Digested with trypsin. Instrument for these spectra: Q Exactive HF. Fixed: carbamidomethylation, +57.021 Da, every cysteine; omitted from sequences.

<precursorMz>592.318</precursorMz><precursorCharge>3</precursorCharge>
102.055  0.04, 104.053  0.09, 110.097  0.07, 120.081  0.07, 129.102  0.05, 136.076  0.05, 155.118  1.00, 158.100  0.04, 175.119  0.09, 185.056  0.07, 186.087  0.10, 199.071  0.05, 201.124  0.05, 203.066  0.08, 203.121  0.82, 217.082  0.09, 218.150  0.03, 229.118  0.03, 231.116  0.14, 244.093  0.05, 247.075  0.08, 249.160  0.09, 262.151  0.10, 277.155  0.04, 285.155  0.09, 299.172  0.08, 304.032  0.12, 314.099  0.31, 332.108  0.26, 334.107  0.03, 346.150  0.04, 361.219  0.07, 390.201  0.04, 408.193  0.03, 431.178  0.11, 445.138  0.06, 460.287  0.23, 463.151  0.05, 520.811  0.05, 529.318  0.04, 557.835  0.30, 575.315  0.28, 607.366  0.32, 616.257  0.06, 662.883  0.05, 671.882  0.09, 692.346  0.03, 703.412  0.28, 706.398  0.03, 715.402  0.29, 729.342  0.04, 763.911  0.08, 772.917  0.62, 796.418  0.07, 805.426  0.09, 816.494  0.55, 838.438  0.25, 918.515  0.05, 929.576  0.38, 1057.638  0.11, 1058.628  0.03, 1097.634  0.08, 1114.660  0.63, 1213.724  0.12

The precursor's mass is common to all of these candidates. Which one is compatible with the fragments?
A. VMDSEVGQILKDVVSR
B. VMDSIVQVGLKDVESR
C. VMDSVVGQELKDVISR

Result: A, VMDSEVGQILKDVVSR. Looking at matched b and y ions, we get 19 for A, 7 for B and 7 for C.

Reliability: 99%
Peak identities: 203.121 (a2) | 1114.660 (y10) | 772.917 (y14 2+) | 816.494 (y7) | 929.576 (y8) | 607.366 (y11 2+) | 314.099 (int DSE-H2O) | 557.835 (y10 2+) | 715.402 (y13 2+) | 703.412 (y6) | 575.315 (y5) | 332.108 (int DSE) | 838.438 (y15 2+) | 460.287 (y4) | 231.116 (b2) | 1213.724 (y11) | 1057.638 (y9) | 431.178 (int DSEV) | 262.151 (y2) | 186.087 (int GQ) | 104.053 (Imm-M) | 285.155 (int VGQ) | 671.882 (y12 2+) | 175.119 (y1) | 217.082 (int SE) | 1097.634 (y10-NH3) | 247.075 (int MD) | 299.172 (int GQI) | 203.066 (int DS) | 763.911 (y14-H2O 2+) | 361.219 (y3) | 185.056 (int DS-H2O) | 463.151 (int MDSE) | 662.883 (y12-H2O 2+) | 199.071 (int SE-H2O) | 520.811 (y9-NH3 2+) | 201.124 (int EV-CO) | 102.055 (Imm-E) | 529.318 (y9 2+) | 334.107 (int MDS) | 229.118 (int EV) | 706.398 (y13-H2O 2+)